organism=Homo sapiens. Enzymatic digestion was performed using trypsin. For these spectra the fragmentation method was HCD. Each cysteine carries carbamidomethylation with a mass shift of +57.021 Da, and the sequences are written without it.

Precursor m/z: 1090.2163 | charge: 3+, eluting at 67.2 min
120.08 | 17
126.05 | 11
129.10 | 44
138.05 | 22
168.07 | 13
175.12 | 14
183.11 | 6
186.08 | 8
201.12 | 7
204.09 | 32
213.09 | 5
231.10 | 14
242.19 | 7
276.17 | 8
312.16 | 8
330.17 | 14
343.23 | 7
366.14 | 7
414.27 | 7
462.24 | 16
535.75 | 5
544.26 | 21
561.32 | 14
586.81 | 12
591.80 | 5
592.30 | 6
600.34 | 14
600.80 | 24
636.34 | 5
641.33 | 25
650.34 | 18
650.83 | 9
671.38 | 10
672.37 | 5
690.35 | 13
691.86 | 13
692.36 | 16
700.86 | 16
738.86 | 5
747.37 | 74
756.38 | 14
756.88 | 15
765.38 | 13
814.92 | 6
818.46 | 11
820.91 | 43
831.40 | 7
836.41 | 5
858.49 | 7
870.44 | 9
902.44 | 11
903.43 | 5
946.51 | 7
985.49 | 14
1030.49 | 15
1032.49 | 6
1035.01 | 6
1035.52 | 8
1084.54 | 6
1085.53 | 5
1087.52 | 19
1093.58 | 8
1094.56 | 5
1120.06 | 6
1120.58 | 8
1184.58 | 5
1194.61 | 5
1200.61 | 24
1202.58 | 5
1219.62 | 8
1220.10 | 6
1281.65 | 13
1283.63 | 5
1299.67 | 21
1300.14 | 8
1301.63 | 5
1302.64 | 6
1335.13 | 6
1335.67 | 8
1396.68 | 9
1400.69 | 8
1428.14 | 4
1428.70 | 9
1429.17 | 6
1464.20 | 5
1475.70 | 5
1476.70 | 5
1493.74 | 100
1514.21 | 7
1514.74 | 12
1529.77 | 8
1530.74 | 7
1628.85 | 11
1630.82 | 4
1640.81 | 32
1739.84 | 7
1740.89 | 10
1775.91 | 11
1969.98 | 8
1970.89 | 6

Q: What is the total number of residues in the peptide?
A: Its length is 29 residues.

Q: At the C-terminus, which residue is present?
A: Arginine (R).

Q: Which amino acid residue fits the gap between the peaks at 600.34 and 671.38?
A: The residue mass of alanine (A) is 71.04, which matches the gap of 71.04.

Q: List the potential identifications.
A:
  KLTAGEACAQGLVTEVFPDSTFQKEVWTR (99%)

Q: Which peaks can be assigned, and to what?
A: 175.12 = y1 | 276.17 = y2 | 462.24 = y3 | 561.32 = y4 | 690.35 = y5 | 818.46 = y6 | 946.51 = y7 | 1093.58 = y8 | 1194.61 = y9 | 1281.65 = y10 | 641.33 = y10^2 | 1396.68 = y11 | 1493.74 = y12 | 747.37 = y12^2 | 1640.81 = y13 | 820.91 = y13^2 | 870.44 = y14^2 | 1969.98 = y16 | 985.49 = y16^2 | 1035.01 = y17^2 | 1120.06 = y19^2 | 1219.62 = y21^2 | 1335.13 = y23^2 | 1514.21 = y27^2 | 242.19 = b2 | 343.23 = b3 | 414.27 = b4 | 600.34 = b6 | 671.38 = b7 | 831.40 = b8 | 902.44 = b9 | 1030.49 = b10 | 1087.52 = b11 | 544.26 = b11^2 | 1200.61 = b12 | 600.80 = b12^2 | 1299.67 = b13 | 650.34 = b13^2 | 700.86 = b14^2 | 1529.77 = b15 | 765.38 = b15^2 | 1628.85 = b16 | 814.92 = b16^2 | 1775.91 = b17 | 1476.70 = y12-NH3 | 738.86 = y12-NH3^2 | 535.75 = b11-NH3^2 | 591.80 = b12-H2O^2 | 592.30 = b12-NH3^2 | 691.86 = b14-H2O^2 | 692.36 = b14-NH3^2 | 756.38 = b15-H2O^2 | 756.88 = b15-NH3^2 | 1084.54 = prec-NH3^3 | 183.11 = int VT-H2O | 201.12 = int VT | 213.09 = int PD | 231.10 = int TE | 312.16 = int VTE-H2O | 330.17 = int VTE | 120.08 = immonium F | 1035.52 = y17^2+i